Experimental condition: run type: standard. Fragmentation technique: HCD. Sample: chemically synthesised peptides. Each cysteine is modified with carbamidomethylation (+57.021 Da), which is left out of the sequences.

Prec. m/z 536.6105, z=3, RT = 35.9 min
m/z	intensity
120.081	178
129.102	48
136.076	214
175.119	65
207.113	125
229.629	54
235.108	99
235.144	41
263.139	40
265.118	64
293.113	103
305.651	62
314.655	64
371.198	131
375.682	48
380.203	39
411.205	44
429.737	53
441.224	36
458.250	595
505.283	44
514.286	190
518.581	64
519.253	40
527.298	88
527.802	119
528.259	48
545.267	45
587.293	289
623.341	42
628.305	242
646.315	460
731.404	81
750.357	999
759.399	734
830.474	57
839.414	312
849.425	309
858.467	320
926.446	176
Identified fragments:
ion	m/z
y5	750.357
b7	759.399
y3	458.250
b6	646.315
b8	858.467
y6	849.425
y4	587.293
b6-H2O	628.305
Y immonium	136.076
b7-H2O^2	371.198
YE internal	293.113
a7	731.404
y1	175.119
b6-H2O^2	314.655
YE-CO internal	265.118
a8	830.474
y3^2	229.629
b8^2	429.737
y5^2	375.682
b5	545.267
VY-CO internal	235.144
VY internal	263.139
b7^2	380.203
y3-NH3	441.224
First choice: RAETSTLVYEPWR (99%)
Modifications: none
Calculated mass: 1606.8104 Da
Mass error: -0.4 ppm
Bond coverage: 7 of 12
Residues the ladder does not order: R1-S5, P11-W12